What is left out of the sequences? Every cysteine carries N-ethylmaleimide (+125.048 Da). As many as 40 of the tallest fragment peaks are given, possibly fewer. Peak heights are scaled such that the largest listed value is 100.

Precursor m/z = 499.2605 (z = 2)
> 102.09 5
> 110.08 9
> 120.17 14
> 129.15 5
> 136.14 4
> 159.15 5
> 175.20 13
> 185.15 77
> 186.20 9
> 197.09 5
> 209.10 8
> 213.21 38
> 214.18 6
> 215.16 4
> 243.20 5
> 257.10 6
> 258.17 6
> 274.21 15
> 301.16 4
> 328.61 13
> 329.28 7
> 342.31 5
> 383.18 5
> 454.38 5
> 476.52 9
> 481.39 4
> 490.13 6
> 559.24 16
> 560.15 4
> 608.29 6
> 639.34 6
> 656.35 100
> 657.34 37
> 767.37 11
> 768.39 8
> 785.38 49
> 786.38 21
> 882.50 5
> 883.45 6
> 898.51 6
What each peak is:
- 175.20: y1+
- 185.15: a2+
- 213.21: b2+
- 257.10: y2-NH3+
- 274.21: y2+
- 328.61: y5++
- 342.31: b3+
- 559.24: y4+
- 560.15: y4+ M+1
- 639.34: y5-NH3+
- 656.35: y5+
- 657.34: y5+ M+1
- 767.37: y6-H2O+
- 785.38: y6+
- 786.38: y6+ M+1
- 898.51: y7+
Assignment: VIEPGCVR
Probability: 99%
Modifications: only the fixed ones | Calculated monoisotopic mass: 996.5063 Da | Precursor mass error: +0.2 ppm | Intensity explained: 73% | Cleavages seen: 6 of 7 | Measured neutral mass: 996.506 Da | Stretches of unproven order: G5-C6

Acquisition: The study covers Homo sapiens and Mus musculus. Experimental condition: extract: in-gel tryptic digest. Digest: trypsin. For these measurements the instrument was Orbitrap Fusion Lumos and fragmentation was done by HCD. Fragment tolerance: 0.5 m/z.